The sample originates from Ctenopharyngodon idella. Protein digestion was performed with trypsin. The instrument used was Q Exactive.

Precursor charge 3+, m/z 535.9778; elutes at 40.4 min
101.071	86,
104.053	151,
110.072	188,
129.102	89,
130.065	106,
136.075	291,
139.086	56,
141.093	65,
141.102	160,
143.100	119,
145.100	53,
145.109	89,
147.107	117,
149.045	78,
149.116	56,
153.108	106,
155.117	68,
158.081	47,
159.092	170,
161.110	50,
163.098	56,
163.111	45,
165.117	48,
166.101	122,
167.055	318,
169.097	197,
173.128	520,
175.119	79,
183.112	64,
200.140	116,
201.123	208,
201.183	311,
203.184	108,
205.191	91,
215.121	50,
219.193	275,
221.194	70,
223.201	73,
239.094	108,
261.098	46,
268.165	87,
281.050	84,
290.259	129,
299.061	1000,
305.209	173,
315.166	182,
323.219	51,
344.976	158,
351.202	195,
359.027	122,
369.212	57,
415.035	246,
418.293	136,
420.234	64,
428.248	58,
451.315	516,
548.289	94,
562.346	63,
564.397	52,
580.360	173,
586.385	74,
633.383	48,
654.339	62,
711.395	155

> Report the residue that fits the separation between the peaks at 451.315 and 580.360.
gap=129.045; residue=glutamate (E); residue mass=129.043

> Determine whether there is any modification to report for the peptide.
Yes, this peptide has an iTRAQ 8-plex tag on K12.

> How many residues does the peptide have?
12 residues long.

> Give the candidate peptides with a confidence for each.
{"TVNIPAVTVMEK[+304.2054]": "very strong, 99%"}

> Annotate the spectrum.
[(104.053, "imm. M"), (173.128, "a2"), (183.112, "b2-H2O"), (201.123, "b2"), (268.165, "int. PAV"), (305.209, "whole tag"), (315.166, "b3"), (369.212, "int. PAVT"), (428.248, "b4"), (451.315, "y1"), (562.346, "y2-H2O"), (580.360, "y2"), (711.395, "y3")]

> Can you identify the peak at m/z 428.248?
m/z 428.248, ion b4, the first 4 residues (TVNI), charge 1+.